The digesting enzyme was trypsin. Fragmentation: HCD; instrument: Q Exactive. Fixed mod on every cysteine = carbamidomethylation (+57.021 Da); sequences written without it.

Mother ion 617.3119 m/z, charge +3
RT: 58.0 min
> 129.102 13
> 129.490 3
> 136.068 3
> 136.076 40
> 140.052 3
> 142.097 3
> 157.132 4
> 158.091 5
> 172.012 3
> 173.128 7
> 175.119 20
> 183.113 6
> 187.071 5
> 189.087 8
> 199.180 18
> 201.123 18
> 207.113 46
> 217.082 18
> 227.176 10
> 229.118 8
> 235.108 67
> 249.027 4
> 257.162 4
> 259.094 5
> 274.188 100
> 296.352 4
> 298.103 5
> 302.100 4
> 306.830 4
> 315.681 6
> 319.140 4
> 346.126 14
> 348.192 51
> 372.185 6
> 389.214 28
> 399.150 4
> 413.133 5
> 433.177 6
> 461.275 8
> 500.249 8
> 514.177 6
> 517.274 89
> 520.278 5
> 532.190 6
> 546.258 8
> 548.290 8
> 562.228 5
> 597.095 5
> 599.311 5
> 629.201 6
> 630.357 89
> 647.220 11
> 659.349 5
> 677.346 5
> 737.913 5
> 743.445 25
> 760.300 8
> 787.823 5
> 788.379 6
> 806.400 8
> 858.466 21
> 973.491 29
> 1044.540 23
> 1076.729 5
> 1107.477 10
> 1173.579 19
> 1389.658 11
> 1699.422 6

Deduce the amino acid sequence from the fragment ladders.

The precursor m/z of 617.3119 at charge 3+ translates to a neutral mass of 1848.914 Da.

The y ions, taken from the C-terminus, build up from water plus a proton (19.018):
y1 175.119: +156.101 = R
y2 274.188: +99.069 = V
y3 389.214: +115.026 = D
y4 517.274: +128.060 = Q
y5 630.357: +113.083 = L/I
y6 743.445: +113.088 = L/I
y7 858.466: +115.021 = D
y8 973.491: +115.025 = tentatively D
y9 1044.540: +71.049 = A
y10 1173.579: +129.039 = E
y12 1389.658: +216.079 = a mass that would fit D + T, or E + S
From the last y ion to the intact peptide (MH+): 460.26 = a gap (residues unknown)

b ladder (N-terminus first), start = proton (1.007):
b2 235.108: +234.101 = a mass that would fit A + Y, or F + S, or H + P
b3 348.192: +113.084 = L/I
b4 461.275: +113.083 = L/I
b6 677.346: +216.071 = a mass that would fit D + T, or E + S
b7 806.400: +129.054 = E
b? 1107.477: +301.077 = a gap (residues unknown)

Putting the steps together: [234.101]LL[216.071]EA[115.025]DLLQDVR. This is not a full sequence. Each L may be isoleucine.

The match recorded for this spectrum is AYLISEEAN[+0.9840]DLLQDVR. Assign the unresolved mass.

234.101 Da is AY, whose residues add up to 234.100.
216.071 Da is SE, whose residues add up to 216.075.
115.025 Da is N[+0.9840], whose residues add up to 115.027.
Whole peptide: calculated 1848.911 Da, measured 1848.914.

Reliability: near certain, 99%
Peak annotations: y2 (274.19), y5 (630.36), y4 (517.27), b2 (235.11), b3 (348.19), a2 (207.11), imm(Y) (136.08), y8 (973.49), y3 (389.21), y6 (743.45), y9 (1044.54), y7 (858.47), y1 (175.12), y10 (1173.58), SE internal (217.08), LI-CO internal (199.18), IS internal (201.12), SEE internal (346.13), y12 (1389.66), b10 (1107.48), LI internal (227.18), y4-NH3 (500.25), DL internal (229.12), b7 (806.40), SE-CO internal (189.09), b4 (461.28), IS-CO internal (173.13), IS-H2O internal (183.11), b7-H2O (788.38), y5++ (315.68), y3-NH3 (372.19), b6-H2O (659.35), b6 (677.35), EE internal (259.09), AN[+0.9840] internal (187.07), y1-NH3 (158.09), AN[+0.9840]D internal (302.10), y2-NH3 (257.16)